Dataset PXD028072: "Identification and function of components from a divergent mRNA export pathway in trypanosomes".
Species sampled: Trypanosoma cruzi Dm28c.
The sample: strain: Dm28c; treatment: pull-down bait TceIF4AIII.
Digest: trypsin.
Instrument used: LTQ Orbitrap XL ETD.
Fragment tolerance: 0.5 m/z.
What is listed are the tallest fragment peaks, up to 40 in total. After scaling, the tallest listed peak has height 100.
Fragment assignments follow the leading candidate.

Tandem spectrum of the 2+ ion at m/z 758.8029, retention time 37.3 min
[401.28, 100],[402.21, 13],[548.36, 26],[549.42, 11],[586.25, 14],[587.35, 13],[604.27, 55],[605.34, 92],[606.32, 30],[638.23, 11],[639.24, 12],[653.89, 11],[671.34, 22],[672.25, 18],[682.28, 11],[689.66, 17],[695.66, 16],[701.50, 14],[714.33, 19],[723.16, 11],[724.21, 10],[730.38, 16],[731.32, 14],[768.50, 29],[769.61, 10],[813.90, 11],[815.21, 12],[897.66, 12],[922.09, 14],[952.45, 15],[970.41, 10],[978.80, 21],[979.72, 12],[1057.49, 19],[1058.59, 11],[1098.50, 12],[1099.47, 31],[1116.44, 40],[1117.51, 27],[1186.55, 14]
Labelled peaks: y3 401.28, y4 548.36, y5 605.34, y6 768.50, y8 1057.49, y9 1186.55, b9 1116.44, b9-H2O 1098.50, b9-NH3 1099.47, y3 M+1 402.21, y4 M+1 549.42, y5 M+1 606.32, y6 M+1 769.61, y8 M+1 1058.59, b9 M+1 1117.51
Call: NSEEC(cam)EYGFPER
Certainty: near certain
Mods: carbamidomethylation on C5
Calculated monoisotopic mass: 1515.5936 Da
Mass error: -1.6 ppm
Bond coverage: 6 of 11
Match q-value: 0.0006
Order not shown by the fragments: N1-E3, C5-E6, P10-R12